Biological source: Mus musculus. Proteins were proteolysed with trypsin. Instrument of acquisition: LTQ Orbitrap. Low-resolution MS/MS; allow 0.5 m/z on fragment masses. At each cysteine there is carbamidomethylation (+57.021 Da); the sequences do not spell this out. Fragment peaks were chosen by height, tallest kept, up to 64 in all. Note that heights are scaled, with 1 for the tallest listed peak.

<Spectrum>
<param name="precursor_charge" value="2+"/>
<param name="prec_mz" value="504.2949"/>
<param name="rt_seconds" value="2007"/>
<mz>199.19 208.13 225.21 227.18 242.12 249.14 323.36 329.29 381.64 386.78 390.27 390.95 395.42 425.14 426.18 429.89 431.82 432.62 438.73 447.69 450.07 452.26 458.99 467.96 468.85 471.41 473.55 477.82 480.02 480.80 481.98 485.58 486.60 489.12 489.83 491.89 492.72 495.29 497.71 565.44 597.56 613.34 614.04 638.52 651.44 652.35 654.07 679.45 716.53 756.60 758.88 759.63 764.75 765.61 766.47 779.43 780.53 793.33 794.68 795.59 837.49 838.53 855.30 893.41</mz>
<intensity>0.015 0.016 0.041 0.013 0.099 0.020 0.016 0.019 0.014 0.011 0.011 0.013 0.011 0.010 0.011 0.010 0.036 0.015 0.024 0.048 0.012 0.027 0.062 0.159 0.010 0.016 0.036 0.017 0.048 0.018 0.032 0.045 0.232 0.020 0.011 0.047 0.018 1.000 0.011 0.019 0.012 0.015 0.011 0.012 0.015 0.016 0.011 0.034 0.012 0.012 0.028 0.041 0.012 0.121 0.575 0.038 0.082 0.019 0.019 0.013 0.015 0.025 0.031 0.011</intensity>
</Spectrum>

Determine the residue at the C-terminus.
Lysine, K.

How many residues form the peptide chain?
Its length is 9 residues.

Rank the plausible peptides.
- LQSNIEAVK[Label:13C(6)], 0.99

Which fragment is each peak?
{"precursor-H2O^2": 495.29, "y7": 766.47, "b2": 242.12, "y8^2": 447.69, "b2-NH3": 225.21, "y6": 679.45, "b8": 855.30, "y4": 452.26, "b8-NH3": 838.53, "y8-H2O^2": 438.73}

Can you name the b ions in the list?
b2 and b8.

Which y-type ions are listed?
y4, y6, y7 and y8.

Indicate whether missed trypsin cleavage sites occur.
No missed sites.